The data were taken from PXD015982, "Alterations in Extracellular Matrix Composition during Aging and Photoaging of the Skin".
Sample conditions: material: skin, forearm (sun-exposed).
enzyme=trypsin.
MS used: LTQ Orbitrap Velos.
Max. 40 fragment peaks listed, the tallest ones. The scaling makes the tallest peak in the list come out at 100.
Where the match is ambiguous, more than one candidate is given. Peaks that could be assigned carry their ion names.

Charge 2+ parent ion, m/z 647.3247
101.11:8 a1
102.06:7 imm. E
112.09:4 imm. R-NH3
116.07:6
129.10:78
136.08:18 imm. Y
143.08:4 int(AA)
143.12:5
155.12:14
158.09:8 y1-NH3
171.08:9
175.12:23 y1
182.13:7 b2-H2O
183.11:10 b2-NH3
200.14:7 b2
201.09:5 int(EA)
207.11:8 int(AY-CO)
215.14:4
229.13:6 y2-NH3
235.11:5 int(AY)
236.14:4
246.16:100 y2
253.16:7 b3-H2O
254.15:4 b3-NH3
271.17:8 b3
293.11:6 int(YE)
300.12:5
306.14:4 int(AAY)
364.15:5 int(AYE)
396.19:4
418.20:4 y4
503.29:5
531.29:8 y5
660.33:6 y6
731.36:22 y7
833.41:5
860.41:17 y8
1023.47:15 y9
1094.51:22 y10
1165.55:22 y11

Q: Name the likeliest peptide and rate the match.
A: KAAYEAELGDAR
Posterior probability: 99%
Alternatives: -

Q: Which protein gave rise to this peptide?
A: Prelamin-A/C (LMNA, P02545), residues 78 to 89.

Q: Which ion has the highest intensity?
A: For m/z 246.16, the assignment is y2: the last 2 residues (AR), charge 1+.

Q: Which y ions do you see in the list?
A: y1, y2, y4, y5, y6, y7, y8, y9, y10 and y11.

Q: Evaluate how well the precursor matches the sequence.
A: A theoretical m/z of 647.3253 puts the error at -1.0 ppm.